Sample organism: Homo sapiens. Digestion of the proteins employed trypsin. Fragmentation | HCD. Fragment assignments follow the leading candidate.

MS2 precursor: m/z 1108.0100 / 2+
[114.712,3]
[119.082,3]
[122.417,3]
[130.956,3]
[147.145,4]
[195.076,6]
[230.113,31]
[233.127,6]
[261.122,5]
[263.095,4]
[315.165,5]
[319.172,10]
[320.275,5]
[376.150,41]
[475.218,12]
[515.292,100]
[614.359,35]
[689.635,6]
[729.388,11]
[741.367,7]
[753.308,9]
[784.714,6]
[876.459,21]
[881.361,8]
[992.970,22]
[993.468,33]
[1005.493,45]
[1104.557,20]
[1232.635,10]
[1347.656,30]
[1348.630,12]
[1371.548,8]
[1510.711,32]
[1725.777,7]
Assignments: y3 +GSR = 319.172, y5 +PV = 515.292, y6 +V = 614.359, y7 +D = 729.388, y8 +F = 876.459, y9 +E = 1005.493, y10 +V = 1104.557, y11 +Q = 1232.635, y12 +D = 1347.656, y13 +Y = 1510.711, y17++ = 992.970, b2 +TQ = 230.113, PY-CO internal = 233.127, PY internal = 261.122, PYD internal = 376.150, PYDV internal = 475.218, PYDVYD internal = 753.308, y17++ M+1 = 993.468
Plausible peptides:
1) TQPYDVYDQVEFDVPVGSR as its M+1 isotope [moderate, 80%]
2) TQ[Deamidated]PYDVYDQVEFDVPVGSR [very weak, 10%]
Protein match: NADH dehydrogenase [ubiquinone] iron-sulfur protein 2, mitochondrial (NDUFS2, O75306); Residues: 305-323; Observed mass: 2214.005 Da (M+1 peak)